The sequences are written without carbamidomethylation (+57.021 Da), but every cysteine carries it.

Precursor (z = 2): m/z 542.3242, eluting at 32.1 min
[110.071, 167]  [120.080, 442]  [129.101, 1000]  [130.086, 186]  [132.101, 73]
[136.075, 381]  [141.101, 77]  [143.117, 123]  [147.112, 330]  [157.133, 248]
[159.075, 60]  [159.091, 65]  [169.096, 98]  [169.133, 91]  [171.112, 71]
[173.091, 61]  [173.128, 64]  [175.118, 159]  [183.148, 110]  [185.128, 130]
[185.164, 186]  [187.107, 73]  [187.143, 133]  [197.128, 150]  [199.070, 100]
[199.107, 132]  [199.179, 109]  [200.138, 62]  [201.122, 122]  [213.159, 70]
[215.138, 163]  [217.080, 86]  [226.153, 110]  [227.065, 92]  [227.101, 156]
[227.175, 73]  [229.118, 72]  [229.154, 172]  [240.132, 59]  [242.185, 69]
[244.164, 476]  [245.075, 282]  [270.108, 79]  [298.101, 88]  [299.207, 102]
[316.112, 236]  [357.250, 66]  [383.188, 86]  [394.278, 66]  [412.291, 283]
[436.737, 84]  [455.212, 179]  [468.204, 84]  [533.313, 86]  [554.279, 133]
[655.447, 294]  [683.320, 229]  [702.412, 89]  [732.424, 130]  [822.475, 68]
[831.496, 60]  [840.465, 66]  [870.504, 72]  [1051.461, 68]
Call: EDALGIKIPK
Confidence: 99%
Could also be: none
Matched intensity: 41% | Backbone bonds with an ion: 6 of 9 | Observed mass: 1082.634 Da | Residues whose order the peaks leave open: E1-D2, G5-K7
Identified fragments: {"129.101": "y(1)-H2O", "130.086": "y(1)-NH3", "147.112": "y(1)", "217.080": "a(2)", "226.153": "y(2)-H2O", "227.065": "b(2)-H2O", "244.164": "y(2)", "245.075": "b(2)", "298.101": "b(3)-H2O", "299.207": "int. GIK", "316.112": "b(3)", "357.250": "y(3)", "412.291": "int. LGIK", "468.204": "b(5)-H2O", "533.313": "precursor-H2O(2+)", "655.447": "y(6)", "822.475": "b(8)-H2O"}

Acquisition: Sample conditions: organism: human gut metagenome; material: feces (ex vivo cultured gut microbiota). Protease for the digest: trypsin. The instrument was Orbitrap Exploris 480, and the fragmentation method was HCD.